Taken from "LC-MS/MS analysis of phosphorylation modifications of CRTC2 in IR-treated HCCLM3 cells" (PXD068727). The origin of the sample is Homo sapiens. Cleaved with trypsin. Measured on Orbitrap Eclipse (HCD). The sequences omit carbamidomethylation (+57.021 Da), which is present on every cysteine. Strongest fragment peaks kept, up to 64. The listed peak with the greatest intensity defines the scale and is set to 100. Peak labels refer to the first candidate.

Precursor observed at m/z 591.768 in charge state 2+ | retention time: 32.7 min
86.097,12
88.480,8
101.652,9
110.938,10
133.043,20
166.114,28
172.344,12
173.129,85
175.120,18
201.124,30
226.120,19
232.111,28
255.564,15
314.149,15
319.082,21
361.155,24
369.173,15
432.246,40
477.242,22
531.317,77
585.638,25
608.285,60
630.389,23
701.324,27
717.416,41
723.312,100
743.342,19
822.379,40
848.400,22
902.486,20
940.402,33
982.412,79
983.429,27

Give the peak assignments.
723.31,y6
173.13,a2
982.41,y8
608.29,y5
822.38,y7
201.12,b2
361.16,b3
477.24,y4
133.04,imm C(cam)
175.12,y1

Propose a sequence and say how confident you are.
TVCVDMSTNR
Confidence in the match: 0.99

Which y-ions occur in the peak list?
y1, y4, y5, y6, y7 and y8.

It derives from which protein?
Serine/threonine-protein kinase A-Raf (ARAF, P10398), residues 142 to 151.